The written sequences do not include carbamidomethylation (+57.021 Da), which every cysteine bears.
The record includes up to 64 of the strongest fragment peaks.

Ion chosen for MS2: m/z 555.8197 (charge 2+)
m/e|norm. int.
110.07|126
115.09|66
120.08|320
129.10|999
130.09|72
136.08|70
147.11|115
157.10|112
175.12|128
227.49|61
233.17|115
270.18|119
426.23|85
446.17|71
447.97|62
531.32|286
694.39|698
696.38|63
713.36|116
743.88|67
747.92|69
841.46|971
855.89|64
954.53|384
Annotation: y1 (147.11), y4 (531.32), y5 (694.39), y6 (841.46), y7 (954.53), b2 (157.10), b3 (270.18), y1-NH3 (130.09), a2 (129.10), imm. F (120.08), imm. Y (136.08)
Candidate: GVIFYLRDK
Confidence in the match: confident
Also possible: none found
Modifications: none | Elemental formula: C53H83N13O13 | Intensity explained: 79% | Neutral mass: 1109.625 Da | Residues the ladder does not order: G1-V2, L6-D8

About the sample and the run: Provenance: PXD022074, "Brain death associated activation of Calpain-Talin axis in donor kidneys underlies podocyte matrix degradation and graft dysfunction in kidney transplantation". Derived from Homo sapiens. The study asks whether proteolytic degradation of podocyte cytoskeletal proteins in kidneys donated after brain death relates to post-transplant graft dysfunction. Pooled donor kidney biopsies from suboptimal and good outcome groups were separated by SDS-PAGE, and gel lanes were cut into slices for protein topography and migration analysis (PROTOMAP). Each pool was run in two aliquot lanes. Sample details: run type: fraction series; material: kidney cortex biopsy, pooled; fraction: gel slice 11. Proteins were digested with trypsin. Which instrument? Q Exactive HF.